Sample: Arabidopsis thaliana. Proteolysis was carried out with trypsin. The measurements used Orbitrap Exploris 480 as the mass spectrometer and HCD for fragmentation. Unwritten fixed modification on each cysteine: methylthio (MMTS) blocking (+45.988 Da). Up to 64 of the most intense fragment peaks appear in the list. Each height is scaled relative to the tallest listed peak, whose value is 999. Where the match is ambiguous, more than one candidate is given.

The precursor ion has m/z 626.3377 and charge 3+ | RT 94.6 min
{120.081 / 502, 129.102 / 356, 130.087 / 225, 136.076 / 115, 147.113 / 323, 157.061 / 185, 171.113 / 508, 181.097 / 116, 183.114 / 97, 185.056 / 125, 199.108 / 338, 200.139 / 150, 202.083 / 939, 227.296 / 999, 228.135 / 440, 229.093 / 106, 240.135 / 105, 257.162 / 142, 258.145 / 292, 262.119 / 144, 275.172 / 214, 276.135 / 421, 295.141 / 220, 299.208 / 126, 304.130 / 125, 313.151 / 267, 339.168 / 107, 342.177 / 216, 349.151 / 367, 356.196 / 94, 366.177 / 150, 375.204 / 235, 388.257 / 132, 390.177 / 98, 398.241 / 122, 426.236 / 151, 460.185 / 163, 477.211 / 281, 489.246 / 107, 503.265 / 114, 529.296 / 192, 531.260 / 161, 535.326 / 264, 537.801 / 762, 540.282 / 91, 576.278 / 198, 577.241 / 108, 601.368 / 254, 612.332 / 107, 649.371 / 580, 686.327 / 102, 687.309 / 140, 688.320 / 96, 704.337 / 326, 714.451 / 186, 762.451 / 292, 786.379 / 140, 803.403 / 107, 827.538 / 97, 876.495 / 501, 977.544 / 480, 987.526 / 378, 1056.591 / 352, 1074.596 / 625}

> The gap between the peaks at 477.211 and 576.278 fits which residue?
gap=99.067; residue=valine (V); residue mass=99.068

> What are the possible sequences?
SNFQVAGVPTNINFLQK (confident)

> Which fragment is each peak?
immonium F (120.081), y1-H2O (129.102), y1-NH3 (130.087), y1 (147.113), VA internal (171.113), PT-H2O internal (181.097), b2-NH3 (185.056), PT internal (199.108), QV-CO internal (200.139), b2 (202.083), QV internal (228.135), y2-H2O (257.162), y2-NH3 (258.145), NF internal (262.119), y2 (275.172), FQ internal (276.135), PTN-H2O internal (295.141), PTN internal (313.151), NIN internal (342.177), b3 (349.151), QVAG internal (356.196), FQV internal (375.204), y3 (388.257), NFQ internal (390.177), PTNI internal (426.236), b4-NH3 (460.185), b4 (477.211), NFQV internal (489.246), NFLQ internal (503.265), y4 (535.326), y9^2 (537.801), PTNIN internal (540.282), b5 (576.278), y5 (649.371), b7-H2O (686.327), b7-NH3 (687.309), b7 (704.337), y6 (762.451), b8-NH3 (786.379), b8 (803.403), y7 (876.495), y8 (977.544), y9-H2O (1056.591), y9 (1074.596)

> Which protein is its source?
Methylcrotonoyl-CoA carboxylase subunit alpha, mitochondrial (MCCA, Q42523), residues 446 to 462; it is shared, with other genes numbering 2.